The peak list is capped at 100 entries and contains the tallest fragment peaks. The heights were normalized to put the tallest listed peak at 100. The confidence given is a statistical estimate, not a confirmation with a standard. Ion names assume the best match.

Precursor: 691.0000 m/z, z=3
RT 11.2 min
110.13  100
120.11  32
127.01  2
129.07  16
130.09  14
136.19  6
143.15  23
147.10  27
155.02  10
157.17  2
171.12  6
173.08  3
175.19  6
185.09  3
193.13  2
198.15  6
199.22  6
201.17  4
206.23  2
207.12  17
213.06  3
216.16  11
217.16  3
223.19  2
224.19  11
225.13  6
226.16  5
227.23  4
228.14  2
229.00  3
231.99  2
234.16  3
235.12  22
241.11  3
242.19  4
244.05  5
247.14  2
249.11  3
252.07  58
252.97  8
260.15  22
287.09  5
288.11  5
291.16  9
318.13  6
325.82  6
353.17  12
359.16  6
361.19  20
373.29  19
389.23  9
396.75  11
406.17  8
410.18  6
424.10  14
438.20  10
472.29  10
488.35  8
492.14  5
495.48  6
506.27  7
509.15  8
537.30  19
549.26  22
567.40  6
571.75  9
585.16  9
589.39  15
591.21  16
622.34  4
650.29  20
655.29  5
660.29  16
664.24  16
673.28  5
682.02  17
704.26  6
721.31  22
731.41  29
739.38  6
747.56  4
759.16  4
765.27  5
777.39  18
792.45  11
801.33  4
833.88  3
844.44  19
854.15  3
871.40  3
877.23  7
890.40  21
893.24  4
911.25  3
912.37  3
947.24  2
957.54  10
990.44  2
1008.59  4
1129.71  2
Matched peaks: y1 +R 175.19; y4 +TLC(cam) 549.26; y5 +D 664.24; y6 +L 777.39; y6 2+ 389.23; y7 +I 890.40; y9 2+ +HD 571.75; y13 2+ 833.88; b2 +GL 171.12; b6 673.28; b7 +Q 801.33; b10 2+ +QHD 591.21; b6-H2O 655.29; a2 143.15; immonium H 110.13; immonium F 120.11
Peptide call: GLFSHMQQHDILDTLC(cam)R
Probability: 0.99
Modified residues: carbamidomethylation on C16; Molecular formula: C88H139N27O27S2; Calculated monoisotopic mass: 2069.9775 Da; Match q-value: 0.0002; Measured neutral mass: 2069.978 Da; Order not shown by the fragments: G1-L2, F3-S4, H5-M6, H9-D10, T14-C16

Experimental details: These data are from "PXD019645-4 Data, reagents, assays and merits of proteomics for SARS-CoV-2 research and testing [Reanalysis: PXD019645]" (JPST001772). Proteolysis was carried out with trypsin. The experiment used Orbitrap Fusion Lumos as its mass spectrometer. MS2 resolution: low (0.5 m/z tolerance).